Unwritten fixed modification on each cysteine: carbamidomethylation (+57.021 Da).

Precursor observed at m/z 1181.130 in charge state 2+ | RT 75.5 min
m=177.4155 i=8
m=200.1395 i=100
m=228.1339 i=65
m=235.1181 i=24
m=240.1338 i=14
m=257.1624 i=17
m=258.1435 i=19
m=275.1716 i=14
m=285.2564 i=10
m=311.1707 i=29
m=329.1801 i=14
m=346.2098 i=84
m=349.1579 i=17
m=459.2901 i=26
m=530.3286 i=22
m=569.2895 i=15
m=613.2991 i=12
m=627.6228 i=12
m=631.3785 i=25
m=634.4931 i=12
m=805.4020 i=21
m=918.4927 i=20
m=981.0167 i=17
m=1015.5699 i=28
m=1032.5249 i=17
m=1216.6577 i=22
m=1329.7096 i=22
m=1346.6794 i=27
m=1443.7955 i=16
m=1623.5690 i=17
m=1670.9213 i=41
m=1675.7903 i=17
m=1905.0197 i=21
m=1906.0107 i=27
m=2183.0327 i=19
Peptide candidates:
- NITQPHNLNLNSPSSLTALAQK, probability 99%
Calculated mass: 2360.2448 Da | Explained intensity: 78% | Backbone bonds with an ion: 14 of 21 | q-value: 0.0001 | Taxon: Helicobacter pylori | Precursor neutral mass: 2360.245 Da
Marked peaks:
  200.1395 a2
  228.1339 b2
  235.1181 int PH
  257.1624 y2-H2O
  258.1435 y2-NH3
  275.1716 y2
  311.1707 b3-H2O
  329.1801 b3
  346.2098 y3
  459.2901 y4
  530.3286 y5
  631.3785 y6
  805.4020 b7
  918.4927 b8
  1015.5699 y10
  1032.5249 b9
  1216.6577 y12
  1346.6794 b12
  1443.7955 y14
  1670.9213 y16
  1905.0197 y18
  1906.0107 y18 13C

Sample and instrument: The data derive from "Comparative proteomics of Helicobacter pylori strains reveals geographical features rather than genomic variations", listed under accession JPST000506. Experimental condition: organism: Helicobacter pylori. Protein cleavage by trypsin.